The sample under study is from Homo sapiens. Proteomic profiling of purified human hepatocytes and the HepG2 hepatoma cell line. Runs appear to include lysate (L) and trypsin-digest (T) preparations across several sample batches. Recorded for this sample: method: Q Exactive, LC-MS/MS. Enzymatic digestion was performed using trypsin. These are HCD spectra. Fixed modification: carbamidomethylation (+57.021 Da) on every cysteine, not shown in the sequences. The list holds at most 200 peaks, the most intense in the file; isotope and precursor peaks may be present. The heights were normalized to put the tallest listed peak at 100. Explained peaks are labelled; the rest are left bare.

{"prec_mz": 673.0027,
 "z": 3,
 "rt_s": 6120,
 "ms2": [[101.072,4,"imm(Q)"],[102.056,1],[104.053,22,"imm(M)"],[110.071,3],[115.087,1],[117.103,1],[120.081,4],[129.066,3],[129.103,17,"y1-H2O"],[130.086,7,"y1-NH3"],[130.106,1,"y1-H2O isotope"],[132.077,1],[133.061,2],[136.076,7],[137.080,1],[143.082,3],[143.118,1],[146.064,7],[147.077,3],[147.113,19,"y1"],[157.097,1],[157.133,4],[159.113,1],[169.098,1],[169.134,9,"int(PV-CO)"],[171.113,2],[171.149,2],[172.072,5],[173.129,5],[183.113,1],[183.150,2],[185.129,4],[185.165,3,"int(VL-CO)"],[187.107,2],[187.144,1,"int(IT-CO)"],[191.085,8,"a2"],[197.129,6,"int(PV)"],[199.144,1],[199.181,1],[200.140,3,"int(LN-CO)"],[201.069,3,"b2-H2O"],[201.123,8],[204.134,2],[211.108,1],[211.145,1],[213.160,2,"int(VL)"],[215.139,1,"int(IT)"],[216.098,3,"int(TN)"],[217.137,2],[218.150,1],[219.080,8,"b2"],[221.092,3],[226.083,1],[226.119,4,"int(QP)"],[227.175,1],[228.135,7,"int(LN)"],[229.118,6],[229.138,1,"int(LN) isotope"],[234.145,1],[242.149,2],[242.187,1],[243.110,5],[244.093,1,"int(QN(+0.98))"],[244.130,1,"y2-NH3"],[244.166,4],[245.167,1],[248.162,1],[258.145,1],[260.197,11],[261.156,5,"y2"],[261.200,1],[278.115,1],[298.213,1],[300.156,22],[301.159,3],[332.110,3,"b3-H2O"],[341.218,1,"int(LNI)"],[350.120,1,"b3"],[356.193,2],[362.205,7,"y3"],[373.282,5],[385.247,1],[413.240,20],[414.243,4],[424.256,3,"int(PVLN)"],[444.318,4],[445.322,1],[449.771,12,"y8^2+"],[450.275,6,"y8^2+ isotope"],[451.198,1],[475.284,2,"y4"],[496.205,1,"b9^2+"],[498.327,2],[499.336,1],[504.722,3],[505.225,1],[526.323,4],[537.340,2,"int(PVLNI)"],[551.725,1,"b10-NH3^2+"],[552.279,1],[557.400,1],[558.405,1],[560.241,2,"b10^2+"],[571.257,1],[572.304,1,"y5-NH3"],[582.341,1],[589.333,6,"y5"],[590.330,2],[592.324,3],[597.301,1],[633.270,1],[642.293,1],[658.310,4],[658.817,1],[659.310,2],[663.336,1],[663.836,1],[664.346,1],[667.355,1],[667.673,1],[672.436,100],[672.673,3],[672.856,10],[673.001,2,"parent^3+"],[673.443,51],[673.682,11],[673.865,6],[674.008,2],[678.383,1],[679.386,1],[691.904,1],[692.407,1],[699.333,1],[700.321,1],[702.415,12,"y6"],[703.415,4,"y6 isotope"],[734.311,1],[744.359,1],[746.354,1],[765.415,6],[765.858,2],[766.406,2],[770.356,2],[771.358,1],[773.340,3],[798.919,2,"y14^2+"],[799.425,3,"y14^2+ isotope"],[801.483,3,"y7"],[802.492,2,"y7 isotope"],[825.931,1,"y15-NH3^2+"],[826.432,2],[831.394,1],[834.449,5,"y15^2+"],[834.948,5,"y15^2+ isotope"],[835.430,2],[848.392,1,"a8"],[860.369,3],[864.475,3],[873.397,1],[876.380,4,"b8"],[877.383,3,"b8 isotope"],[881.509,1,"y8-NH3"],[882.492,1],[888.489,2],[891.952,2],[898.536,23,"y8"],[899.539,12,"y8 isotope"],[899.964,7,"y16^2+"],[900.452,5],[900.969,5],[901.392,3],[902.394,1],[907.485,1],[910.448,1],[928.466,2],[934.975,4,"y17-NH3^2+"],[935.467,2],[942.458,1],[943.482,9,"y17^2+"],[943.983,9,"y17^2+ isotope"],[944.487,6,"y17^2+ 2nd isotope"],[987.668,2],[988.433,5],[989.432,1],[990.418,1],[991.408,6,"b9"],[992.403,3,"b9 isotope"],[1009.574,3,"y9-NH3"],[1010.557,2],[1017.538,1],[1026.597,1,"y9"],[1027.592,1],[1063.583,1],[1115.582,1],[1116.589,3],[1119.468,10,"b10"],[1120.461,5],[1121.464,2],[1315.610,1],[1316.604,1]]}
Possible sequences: {"MSMANRGQN(+0.98)QPVLNITNK": 0.95}
Error: -0.9 ppm | Matched intensity: 39% | From protein: Carbamoyl-phosphate synthase [ammonia], mitochondrial (CPS1, P31327) | Position in protein: 311-328 | Species: Homo sapiens | Measured neutral mass: 2015.986 Da